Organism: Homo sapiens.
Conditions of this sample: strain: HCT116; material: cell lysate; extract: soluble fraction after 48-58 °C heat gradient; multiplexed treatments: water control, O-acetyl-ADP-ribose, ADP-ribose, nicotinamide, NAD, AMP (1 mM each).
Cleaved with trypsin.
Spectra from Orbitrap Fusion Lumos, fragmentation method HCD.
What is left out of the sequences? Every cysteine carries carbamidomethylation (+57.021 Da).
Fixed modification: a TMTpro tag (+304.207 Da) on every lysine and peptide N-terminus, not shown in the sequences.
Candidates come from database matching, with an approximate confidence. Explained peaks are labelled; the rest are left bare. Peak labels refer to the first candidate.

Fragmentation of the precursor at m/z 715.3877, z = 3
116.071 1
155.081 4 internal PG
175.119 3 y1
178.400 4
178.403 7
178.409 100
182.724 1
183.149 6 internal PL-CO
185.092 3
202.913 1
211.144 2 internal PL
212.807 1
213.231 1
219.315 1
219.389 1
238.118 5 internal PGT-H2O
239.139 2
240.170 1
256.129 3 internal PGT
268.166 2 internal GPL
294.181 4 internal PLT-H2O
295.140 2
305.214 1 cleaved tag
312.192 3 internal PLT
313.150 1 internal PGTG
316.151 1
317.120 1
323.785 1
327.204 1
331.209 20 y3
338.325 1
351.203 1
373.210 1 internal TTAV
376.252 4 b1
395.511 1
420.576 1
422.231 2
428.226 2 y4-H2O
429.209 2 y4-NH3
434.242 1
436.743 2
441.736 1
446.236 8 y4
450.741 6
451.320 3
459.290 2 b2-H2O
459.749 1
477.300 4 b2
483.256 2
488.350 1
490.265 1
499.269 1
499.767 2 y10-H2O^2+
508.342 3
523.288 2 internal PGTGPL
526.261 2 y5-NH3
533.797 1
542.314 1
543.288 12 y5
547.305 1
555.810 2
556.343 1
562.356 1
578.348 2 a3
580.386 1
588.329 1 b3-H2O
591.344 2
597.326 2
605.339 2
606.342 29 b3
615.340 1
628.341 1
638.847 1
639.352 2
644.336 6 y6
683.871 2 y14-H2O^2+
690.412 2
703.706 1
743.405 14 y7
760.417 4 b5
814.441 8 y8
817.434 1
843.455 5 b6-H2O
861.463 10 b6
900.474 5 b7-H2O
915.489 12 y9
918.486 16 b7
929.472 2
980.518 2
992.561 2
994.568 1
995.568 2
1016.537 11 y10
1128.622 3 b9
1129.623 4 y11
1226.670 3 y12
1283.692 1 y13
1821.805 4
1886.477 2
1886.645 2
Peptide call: ATEPGTGPLTTAVTPN[Deamidated]GVR, probability 0.99
Formula: C86[13C]7H155N23[15N]2O32
Bonds covered: 16 of 18
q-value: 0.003
Protein match: Seizure 6-like protein 2 (SEZ6L2, Q6UXD5)
Protein positions: 95-113
Measured neutral mass: 2143.141 Da
Order taken from the database: P4-G5, G17-V18